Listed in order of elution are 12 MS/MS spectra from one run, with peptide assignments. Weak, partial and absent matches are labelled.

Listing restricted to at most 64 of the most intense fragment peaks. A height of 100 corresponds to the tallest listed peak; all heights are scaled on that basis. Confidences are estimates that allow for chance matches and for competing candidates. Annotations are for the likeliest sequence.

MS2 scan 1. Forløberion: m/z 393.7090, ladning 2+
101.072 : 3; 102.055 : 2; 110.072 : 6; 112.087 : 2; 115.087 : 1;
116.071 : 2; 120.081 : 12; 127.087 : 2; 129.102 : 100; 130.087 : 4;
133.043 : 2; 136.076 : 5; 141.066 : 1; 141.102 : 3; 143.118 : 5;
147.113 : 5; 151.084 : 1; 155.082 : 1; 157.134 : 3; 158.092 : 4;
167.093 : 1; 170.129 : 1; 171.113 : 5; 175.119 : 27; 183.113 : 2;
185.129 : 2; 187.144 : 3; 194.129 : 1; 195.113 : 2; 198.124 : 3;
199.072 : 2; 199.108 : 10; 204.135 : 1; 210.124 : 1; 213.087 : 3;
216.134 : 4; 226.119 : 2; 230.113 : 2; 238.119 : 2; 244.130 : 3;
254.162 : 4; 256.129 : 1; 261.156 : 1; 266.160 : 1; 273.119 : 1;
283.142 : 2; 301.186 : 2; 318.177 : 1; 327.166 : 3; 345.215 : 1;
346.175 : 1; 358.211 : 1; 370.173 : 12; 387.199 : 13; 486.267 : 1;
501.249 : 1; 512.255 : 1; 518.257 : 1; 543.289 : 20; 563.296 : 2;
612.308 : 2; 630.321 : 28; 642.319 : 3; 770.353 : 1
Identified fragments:
112.087,immonium R-NH3
129.102,a1
158.092,y1-NH3
175.119,y1
213.087,int PD
216.134,a2
226.119,b2-H2O
244.130,b2
273.119,y2-NH3
283.142,b3-H2O
370.173,y3-NH3
387.199,y3
486.267,y4
543.289,y5
630.321,y6
Candidate sequences:
- (+57.02)-VSGVPDR | 85%
- another sequence or form | 15%

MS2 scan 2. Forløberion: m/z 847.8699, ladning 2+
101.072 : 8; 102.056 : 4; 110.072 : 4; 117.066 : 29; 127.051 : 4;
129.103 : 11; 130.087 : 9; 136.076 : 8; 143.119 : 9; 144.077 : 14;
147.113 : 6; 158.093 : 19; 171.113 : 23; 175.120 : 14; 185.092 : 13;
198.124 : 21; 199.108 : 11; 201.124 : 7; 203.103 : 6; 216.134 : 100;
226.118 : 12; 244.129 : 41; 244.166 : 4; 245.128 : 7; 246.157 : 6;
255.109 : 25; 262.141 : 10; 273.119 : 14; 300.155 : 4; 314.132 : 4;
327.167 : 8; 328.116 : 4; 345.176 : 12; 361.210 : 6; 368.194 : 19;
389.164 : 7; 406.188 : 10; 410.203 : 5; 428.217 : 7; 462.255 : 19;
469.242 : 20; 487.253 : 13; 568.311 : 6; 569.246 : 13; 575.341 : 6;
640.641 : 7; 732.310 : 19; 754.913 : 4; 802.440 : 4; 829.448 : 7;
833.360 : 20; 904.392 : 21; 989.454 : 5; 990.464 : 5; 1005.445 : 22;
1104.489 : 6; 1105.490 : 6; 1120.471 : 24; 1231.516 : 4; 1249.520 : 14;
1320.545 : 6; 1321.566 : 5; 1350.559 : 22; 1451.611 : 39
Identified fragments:
136.076,immonium Y
158.093,y1-NH3
175.120,y1
246.157,y2
389.164,y3-NH3
406.188,y3
569.246,y4
732.310,y5
833.360,y6
904.392,y7
1005.445,y8
1120.471,y9
Candidate sequences:
- TSVDTADTATYYC(+57.02)AR | 99%

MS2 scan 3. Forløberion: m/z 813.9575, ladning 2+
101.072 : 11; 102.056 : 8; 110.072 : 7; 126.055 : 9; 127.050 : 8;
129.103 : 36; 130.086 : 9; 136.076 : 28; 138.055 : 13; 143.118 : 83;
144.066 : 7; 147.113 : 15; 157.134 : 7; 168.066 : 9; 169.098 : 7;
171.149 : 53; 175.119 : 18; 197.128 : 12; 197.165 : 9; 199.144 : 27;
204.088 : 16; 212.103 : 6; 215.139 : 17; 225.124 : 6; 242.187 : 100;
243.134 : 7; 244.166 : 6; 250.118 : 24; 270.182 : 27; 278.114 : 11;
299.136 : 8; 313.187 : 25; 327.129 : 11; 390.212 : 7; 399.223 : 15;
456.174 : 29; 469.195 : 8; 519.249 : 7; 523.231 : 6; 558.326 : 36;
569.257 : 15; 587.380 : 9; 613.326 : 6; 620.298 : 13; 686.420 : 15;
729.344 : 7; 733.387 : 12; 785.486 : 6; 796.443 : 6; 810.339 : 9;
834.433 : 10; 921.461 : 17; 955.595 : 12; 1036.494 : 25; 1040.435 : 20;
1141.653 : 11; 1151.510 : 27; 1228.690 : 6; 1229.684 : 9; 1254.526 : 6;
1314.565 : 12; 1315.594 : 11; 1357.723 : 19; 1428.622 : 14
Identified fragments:
102.056,immonium E
129.103,y1-H2O
130.086,y1-NH3
143.118,a1
147.113,y1
212.103,int PGG
242.187,a2
270.182,b2
299.136,int PGGS
399.223,b3
558.326,y6
686.420,y7
729.344,b7
785.486,y8
955.595,y10
1141.653,y12
1228.690,y13
1229.684,y13 isotope
1357.723,y14
Candidate sequences:
- (+57.02)-LVESGEGLVKPGGSLK | 75%
- another sequence or form | 25%

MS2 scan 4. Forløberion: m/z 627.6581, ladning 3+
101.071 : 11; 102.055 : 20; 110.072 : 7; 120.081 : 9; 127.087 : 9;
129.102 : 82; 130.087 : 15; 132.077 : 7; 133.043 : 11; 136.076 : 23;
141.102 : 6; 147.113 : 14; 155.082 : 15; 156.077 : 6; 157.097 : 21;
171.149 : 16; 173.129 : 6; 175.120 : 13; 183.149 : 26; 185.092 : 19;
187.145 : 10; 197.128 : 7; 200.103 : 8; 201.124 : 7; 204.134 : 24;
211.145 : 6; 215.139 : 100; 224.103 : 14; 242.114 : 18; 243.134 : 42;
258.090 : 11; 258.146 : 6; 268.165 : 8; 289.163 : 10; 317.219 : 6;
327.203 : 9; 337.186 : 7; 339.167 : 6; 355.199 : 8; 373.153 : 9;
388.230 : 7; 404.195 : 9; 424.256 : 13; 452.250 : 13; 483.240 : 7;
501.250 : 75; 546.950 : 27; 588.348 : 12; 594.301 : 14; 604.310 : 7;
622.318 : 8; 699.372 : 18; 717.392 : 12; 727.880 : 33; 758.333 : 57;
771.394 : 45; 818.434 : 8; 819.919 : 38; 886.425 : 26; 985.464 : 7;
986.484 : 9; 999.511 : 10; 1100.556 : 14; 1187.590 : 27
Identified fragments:
102.055,immonium E
127.087,int GP-CO
129.102,y1-H2O
130.087,y1-NH3
133.043,immonium C(cam)
147.113,y1
155.082,int GP
157.097,int PS-CO
173.129,int IS-CO
183.149,int PI-CO
185.092,int PS
201.124,int IS
211.145,int PI
215.139,a2
224.103,int PSG-H2O
242.114,int PSG
243.134,b2
258.090,int PC(+57.02)
268.165,int GPI
339.167,int PSGP
355.199,int SGPI
404.195,y3
452.250,int PSGPI
483.240,y4-H2O
501.250,y4
546.950,y15+++
594.301,y10++
699.372,y12++
727.880,y13++
758.333,y6
771.394,y14++
819.919,y15++
886.425,y7
999.511,y8
1100.556,y9
1187.590,y10
Candidate sequences:
- LEPSGPISTIKPC(+57.02)PPC(+57.02)K | 75%
- another sequence or form | 25%

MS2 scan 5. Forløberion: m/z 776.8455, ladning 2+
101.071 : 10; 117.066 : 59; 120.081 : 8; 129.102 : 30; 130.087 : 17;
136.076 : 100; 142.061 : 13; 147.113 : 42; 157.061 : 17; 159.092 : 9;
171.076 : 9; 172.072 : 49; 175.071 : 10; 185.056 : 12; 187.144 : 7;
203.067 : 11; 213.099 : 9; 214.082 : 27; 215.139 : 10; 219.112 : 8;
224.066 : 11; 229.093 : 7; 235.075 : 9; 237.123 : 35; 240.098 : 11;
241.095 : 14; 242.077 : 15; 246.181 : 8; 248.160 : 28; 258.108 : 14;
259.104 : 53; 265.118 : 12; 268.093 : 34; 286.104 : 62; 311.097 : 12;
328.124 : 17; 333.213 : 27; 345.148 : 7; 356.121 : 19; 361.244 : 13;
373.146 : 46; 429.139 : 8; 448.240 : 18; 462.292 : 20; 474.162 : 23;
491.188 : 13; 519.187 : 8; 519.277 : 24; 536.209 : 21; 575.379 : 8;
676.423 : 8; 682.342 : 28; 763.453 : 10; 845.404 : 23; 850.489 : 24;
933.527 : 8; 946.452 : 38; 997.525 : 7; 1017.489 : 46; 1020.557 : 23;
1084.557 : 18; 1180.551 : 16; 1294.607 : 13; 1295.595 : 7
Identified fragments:
117.066,a1
129.102,y1-H2O
130.087,y1-NH3
136.076,immonium Y
147.113,y1
175.071,int DS-CO
185.056,int DS-H2O
203.067,int DS
229.093,int NN
237.123,int TY-CO
241.095,b2-H2O
242.077,b2-NH3
246.181,y2
259.104,b2
265.118,int TY
333.213,y3
345.148,a3
356.121,b3-NH3
373.146,b3
448.240,y4
519.187,b4-NH3
519.277,y5
536.209,b4
682.342,y6
845.404,y7
946.452,y8
1017.489,y9
1180.551,y10
Candidate sequences:
- (+43.01)-TNNYATYYADSVK | 65%
- another sequence or form | 35%

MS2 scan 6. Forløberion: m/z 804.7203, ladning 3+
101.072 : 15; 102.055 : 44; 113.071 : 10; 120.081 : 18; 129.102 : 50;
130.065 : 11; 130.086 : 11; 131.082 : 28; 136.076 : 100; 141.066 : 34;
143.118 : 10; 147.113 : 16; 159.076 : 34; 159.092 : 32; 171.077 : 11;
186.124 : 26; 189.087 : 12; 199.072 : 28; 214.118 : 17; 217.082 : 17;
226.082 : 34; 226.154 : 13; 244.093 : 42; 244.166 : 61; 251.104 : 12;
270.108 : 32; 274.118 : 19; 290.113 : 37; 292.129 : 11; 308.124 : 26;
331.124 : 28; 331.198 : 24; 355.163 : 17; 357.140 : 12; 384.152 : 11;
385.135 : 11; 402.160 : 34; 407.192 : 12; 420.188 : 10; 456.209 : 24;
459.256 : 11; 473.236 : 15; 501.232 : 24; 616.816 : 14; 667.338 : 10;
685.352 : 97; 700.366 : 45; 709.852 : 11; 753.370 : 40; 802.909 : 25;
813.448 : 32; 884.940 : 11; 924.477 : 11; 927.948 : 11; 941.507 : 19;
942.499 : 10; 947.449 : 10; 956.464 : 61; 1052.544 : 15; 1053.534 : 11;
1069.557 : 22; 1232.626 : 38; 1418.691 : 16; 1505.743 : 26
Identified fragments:
101.072,immonium Q
102.055,immonium E
129.102,y1-H2O
130.086,y1-NH3
131.082,a2
136.076,immonium Y
141.066,b2-H2O
147.113,y1
159.076,b2
159.092,immonium W
186.124,int NV-CO
189.087,int SE-CO
199.072,int SE-H2O
214.118,int NV
217.082,int SE
226.082,int EN-H2O
226.154,y2-H2O
244.093,int EN
244.166,y2
251.104,int SY
270.108,b3-H2O
274.118,int SW
290.113,int GSY-H2O
292.129,int YQ
308.124,int GSY
331.124,int SEN
331.198,y3
355.163,int PEQ
384.152,b4-H2O
385.135,b4-NH3
402.160,b4
407.192,int VGSY
420.188,int YQQ
459.256,y4
473.236,a5
501.232,b5
616.816,y10++
667.338,y6-H2O
685.352,y6
709.852,y11++
753.370,y12++
802.909,y13++
813.448,y7
924.477,y8-NH3
927.948,y15++
941.507,y8
947.449,y16-H2O++
956.464,y16++
1052.544,y9-NH3
1069.557,y9
1232.626,y10
1418.691,y11
1505.743,y12
Candidate sequences:
- ASENVGSYVSWYQQKPEQSPK | 75%
- another sequence or form | 25%

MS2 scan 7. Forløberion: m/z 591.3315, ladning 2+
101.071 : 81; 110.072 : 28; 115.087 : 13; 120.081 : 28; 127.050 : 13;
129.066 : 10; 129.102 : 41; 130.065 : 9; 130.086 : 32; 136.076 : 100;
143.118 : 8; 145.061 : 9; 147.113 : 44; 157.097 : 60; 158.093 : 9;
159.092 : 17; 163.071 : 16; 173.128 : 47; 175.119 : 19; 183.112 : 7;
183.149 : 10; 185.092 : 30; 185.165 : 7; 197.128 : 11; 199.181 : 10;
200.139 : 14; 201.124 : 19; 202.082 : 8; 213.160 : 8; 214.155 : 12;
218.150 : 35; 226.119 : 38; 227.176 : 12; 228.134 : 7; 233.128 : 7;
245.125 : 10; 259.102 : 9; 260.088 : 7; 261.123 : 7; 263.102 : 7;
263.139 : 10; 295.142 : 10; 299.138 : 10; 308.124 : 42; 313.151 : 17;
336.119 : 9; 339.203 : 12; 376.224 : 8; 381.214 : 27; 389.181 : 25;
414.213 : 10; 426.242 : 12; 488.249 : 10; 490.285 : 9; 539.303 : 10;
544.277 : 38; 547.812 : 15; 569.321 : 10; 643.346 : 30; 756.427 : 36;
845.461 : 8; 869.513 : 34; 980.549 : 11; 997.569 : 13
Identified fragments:
101.071,immonium Q
129.102,y1-H2O
130.086,y1-NH3
136.076,immonium Y
147.113,y1
157.097,a2
185.092,b2
185.165,int LV-CO
199.181,int LL-CO
200.139,y2-H2O
201.124,y2-NH3
213.160,int LV
218.150,y2
226.119,int PQ
227.176,int LL
263.139,int VY
295.142,b3-H2O
313.151,b3
339.203,int PQL
376.224,int LVY
381.214,y3
539.303,y9-NH3++
544.277,y4
547.812,y9++
643.346,y5
756.427,y6
869.513,y7
980.549,y8-NH3
997.569,y8
Candidate sequences:
- SPQLLVYYAK | 75%
- another sequence or form | 25%

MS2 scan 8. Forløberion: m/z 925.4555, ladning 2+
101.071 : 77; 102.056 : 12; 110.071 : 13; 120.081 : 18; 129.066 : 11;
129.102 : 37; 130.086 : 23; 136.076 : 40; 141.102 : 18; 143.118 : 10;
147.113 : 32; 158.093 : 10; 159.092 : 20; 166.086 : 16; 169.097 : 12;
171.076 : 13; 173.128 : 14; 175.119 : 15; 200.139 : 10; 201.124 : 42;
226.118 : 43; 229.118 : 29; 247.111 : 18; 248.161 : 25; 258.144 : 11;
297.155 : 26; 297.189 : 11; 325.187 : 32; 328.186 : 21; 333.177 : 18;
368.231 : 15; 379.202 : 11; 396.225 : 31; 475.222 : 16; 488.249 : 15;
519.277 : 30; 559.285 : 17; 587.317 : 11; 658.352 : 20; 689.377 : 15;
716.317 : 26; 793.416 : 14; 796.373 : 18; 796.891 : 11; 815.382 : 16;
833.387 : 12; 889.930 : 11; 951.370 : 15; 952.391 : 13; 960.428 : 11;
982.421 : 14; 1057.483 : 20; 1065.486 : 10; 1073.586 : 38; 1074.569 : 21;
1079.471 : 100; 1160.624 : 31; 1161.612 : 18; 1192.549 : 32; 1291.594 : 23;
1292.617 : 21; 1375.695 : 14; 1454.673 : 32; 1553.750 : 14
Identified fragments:
101.071,immonium Q
102.056,immonium E
129.102,y1-H2O
130.086,y1-NH3
136.076,immonium Y
141.102,a2
147.113,y1
169.097,b2
248.161,y2
297.155,b3
325.187,int PQV
368.231,a4
379.202,y3
396.225,b4
488.249,int PQVY
559.285,b5
587.317,int PQVYV
658.352,b6
889.930,y15++
982.421,y8
1079.471,y9
1192.549,y10
1454.673,y12
1553.750,y13
Candidate sequences:
- APQVYVLPPPEEEMTK and a sodium ion in place of a proton (+21.982 Da), position not fixed by the fragments | 90%

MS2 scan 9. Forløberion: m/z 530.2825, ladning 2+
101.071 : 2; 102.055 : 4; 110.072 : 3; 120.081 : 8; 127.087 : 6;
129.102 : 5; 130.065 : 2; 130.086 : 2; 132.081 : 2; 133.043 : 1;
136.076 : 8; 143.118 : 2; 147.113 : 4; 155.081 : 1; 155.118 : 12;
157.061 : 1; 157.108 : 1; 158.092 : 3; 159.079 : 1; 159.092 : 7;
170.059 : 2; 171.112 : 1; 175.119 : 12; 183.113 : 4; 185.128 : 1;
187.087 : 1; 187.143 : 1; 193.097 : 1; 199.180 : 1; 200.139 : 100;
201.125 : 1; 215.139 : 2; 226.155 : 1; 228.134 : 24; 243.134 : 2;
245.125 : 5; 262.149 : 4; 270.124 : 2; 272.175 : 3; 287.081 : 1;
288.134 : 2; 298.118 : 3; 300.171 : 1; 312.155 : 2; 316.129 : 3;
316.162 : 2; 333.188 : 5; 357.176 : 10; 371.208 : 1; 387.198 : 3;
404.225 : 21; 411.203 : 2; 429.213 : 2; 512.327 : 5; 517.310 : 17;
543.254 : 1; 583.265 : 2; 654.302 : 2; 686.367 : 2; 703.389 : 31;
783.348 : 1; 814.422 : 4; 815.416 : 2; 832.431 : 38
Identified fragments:
102.055,immonium E
157.108,y1-H2O
158.092,y1-NH3
159.092,immonium W
175.119,y1
185.128,int IA
200.139,a2
215.139,int LE-CO
228.134,b2
243.134,int LE
245.125,y2-NH3
262.149,y2
272.175,int WI-CO
288.134,int EW-CO
298.118,int EW-H2O
300.171,int WI
316.129,int EW
316.162,y3-NH3
333.188,y3
357.176,b3
371.208,int WIA
387.198,y4-NH3
404.225,y4
411.203,int LEW-H2O
429.213,int LEW
517.310,y5
543.254,b4
686.367,y6-NH3
703.389,y6
814.422,y7-H2O
832.431,y7
Candidate sequences:
- (+57.02)-GLEWIAASR | 70%
- another sequence or form | 30%

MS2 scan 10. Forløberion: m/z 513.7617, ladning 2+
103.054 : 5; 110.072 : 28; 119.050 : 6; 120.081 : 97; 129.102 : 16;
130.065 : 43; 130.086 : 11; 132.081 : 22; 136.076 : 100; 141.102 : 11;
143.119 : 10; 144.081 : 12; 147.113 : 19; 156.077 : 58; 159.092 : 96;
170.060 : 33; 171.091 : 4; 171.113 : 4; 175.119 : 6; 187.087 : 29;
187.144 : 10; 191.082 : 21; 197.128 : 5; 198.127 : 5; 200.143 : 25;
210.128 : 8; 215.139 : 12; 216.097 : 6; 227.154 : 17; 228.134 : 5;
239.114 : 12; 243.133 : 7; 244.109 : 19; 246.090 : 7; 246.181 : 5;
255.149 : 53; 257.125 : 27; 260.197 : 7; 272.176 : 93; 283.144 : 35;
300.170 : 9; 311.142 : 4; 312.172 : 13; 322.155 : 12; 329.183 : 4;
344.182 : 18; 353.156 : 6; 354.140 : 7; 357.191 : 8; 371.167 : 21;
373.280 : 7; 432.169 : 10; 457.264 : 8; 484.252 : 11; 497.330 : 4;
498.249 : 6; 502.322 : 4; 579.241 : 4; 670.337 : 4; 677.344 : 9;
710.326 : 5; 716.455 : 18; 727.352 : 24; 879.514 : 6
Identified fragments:
110.072,immonium H
156.077,y1
159.092,immonium W
239.114,y2-H2O
257.125,y2
272.176,a2
300.170,b2
329.183,int INT
353.156,y3-H2O
354.140,y3-NH3
357.191,b3
371.167,y3
484.252,y4
670.337,y5
710.326,y6-NH3
727.352,y6
Candidate sequences:
- WIGWINTH | 99%

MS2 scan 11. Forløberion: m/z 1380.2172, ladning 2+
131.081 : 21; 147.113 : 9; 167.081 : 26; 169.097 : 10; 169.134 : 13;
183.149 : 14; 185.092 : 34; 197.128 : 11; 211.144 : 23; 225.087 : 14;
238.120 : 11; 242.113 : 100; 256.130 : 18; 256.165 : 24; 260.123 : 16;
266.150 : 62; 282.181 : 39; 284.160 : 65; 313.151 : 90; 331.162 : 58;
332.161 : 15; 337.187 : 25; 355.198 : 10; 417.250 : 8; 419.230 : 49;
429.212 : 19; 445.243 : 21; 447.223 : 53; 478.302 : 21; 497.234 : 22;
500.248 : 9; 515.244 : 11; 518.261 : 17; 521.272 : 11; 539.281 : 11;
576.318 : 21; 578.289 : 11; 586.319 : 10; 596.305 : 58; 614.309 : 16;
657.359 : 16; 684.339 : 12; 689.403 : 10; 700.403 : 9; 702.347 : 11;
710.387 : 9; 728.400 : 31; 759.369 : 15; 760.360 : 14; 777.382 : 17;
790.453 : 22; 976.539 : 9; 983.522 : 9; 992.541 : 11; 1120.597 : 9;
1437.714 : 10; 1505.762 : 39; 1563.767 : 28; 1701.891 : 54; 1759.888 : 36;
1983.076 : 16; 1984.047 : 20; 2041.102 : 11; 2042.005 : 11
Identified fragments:
147.113,y1
576.318,y5
689.403,y6
790.453,y7
Candidate sequences:
- TPPSVYPLAPGSAAQTNSMVTLGC(+57.02)LVK | 60%
- PSAVTESSDDTVSLLRSHRNLFLSK | 15%
- another sequence or form | 25%
More than one peptide fits the precursor and some of the fragments.

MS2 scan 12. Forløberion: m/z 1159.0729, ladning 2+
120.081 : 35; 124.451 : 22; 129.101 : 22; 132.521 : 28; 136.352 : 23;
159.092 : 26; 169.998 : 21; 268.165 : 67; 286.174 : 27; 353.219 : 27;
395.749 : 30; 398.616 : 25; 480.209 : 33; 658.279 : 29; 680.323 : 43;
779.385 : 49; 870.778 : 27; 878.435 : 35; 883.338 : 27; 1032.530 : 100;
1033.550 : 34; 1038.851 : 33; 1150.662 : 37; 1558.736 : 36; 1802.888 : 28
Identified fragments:
120.081,immonium F
129.101,y1-H2O
159.092,immonium W
268.165,b3-H2O
286.174,b3
353.219,int PGVV
480.209,y3
680.323,y5
779.385,y6
878.435,y15-NH3++
1032.530,y9
1558.736,y13
Candidate sequences:
- ATLVC(+57.02)TITDFYPGVVTVDW(+31.99)K | 40%
- another sequence or form | 60%

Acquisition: Digestion enzyme: trypsin. The instrument in this experiment was Q Exactive HF; ions were fragmented by HCD.